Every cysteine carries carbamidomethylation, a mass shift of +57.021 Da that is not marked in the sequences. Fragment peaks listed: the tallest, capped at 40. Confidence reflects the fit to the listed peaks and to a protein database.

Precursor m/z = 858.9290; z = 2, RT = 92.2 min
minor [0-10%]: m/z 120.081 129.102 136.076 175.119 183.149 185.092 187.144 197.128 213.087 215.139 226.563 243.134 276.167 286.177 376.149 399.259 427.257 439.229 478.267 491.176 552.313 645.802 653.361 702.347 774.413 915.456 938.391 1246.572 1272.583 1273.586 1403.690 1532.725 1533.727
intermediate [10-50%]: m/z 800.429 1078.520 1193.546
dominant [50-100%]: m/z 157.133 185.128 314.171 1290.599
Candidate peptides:
1. AIELPDYDFTLYTR (99%)
Theoretical neutral mass: 1715.8407 Da
Share of listed intensity explained: 95%
Cleavages seen: 12 of 13
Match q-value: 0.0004
Protein match: Uridine kinase (Ferpe_0500, H9UAU5)
Residues: 78-91
Organism: Fervidobacterium pennivorans
Precursor neutral mass: 1715.843 Da
Order not fixed by the main ion series: A1-I2
Peaks accounted for: 120.08 imm F, 136.08 imm Y, 157.13 a2, 175.12 y1, 185.09 PD-CO internal, 185.13 b2, 187.14 TL-CO internal, 197.13 TL-H2O internal, 213.09 PD internal, 215.14 TL internal, 243.13 IE internal, 276.17 y2, 286.18 a3, 314.17 b3, 376.15 PDY internal, 399.26 a4, 427.26 b4, 439.23 y3, 491.18 PDYD internal, 552.31 y4, 645.80 y10++, 653.36 y5, 702.35 y11++, 800.43 y6, 915.46 y7, 1078.52 y8, 1193.55 y9, 1272.58 y10-H2O, 1290.60 y10, 1403.69 y11, 1532.73 y12, 1533.73 y12 iso1

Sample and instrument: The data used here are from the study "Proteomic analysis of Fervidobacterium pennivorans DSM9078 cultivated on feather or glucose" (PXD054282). Source organism: Fervidobacterium pennivorans DSM 9078. Conditions of this sample: strain: DSM 9078; genome: CP003260. Protein digestion was performed with trypsin. Measured on Orbitrap Exploris 480.